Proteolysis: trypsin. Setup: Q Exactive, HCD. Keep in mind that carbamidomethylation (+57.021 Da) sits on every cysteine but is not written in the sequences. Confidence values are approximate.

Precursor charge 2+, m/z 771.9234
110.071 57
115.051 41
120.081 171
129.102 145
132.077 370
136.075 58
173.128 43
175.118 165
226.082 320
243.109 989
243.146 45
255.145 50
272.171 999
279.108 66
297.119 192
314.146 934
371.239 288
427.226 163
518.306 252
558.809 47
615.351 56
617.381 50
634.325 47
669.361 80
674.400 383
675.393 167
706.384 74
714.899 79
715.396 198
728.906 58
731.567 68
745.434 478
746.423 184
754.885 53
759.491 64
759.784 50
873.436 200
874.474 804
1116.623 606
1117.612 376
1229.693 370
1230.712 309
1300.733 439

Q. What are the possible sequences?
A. NQALK(gg)EAGVFVPR
How sure: firm
Other contenders: none

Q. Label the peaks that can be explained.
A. {"120.081": "imm. F", "175.118": "y1", "226.082": "b2-NH3", "243.109": "b2", "255.145": "y2-NH3", "272.171": "y2", "297.119": "b3-NH3", "314.146": "b3", "371.239": "y3", "427.226": "b4", "518.306": "y4", "558.809": "y9++", "615.351": "y10++", "617.381": "y5", "669.361": "b5", "674.400": "y6", "706.384": "y12-NH3++", "714.899": "y12++", "745.434": "y7", "874.474": "y8", "1116.623": "y9", "1229.693": "y10", "1300.733": "y11"}

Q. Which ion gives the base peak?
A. The peak at m/z 272.171 is y2: the last 2 residues (PR), charge 1+.

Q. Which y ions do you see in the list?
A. y1, y2, y3, y4, y5, y6, y7, y8, y9, y10, y11 and y12.